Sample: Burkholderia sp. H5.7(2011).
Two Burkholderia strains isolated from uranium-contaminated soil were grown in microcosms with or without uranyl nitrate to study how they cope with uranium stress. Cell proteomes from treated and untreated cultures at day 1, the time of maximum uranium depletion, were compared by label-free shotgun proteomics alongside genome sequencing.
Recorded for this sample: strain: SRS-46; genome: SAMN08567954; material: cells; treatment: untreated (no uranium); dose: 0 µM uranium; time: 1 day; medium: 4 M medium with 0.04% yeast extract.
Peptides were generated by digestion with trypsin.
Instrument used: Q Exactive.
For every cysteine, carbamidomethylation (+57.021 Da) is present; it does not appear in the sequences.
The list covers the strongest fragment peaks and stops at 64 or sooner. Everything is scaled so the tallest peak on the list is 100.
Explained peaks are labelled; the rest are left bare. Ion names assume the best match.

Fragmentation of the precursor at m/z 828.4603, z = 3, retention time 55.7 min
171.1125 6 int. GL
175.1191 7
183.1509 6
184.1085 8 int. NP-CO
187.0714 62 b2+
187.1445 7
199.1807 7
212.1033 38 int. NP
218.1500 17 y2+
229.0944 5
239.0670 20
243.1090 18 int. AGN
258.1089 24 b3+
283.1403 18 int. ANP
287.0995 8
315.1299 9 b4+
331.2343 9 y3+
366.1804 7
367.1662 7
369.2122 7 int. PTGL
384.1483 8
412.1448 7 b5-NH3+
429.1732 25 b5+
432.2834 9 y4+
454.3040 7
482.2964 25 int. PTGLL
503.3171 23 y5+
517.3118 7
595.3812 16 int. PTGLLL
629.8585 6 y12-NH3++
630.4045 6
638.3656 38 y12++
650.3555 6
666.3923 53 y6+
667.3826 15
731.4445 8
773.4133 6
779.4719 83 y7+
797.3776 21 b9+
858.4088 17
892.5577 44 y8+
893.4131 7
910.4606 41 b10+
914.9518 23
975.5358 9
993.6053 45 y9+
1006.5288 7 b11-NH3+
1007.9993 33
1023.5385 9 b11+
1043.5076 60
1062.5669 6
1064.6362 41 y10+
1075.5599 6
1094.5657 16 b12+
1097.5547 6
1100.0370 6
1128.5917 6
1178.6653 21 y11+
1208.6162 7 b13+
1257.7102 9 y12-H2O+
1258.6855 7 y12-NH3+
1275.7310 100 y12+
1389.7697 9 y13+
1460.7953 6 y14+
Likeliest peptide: DAAGNPTGLLLANPNATILYATLAK
ID confidence: very strong
Chemical formula: C111H183N29O35
Mass error: +6.4 ppm
Explained intensity: 74%
Bonds covered: 19 of 24
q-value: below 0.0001
Order taken from the database: D1-A2, P6-L9, A24-K25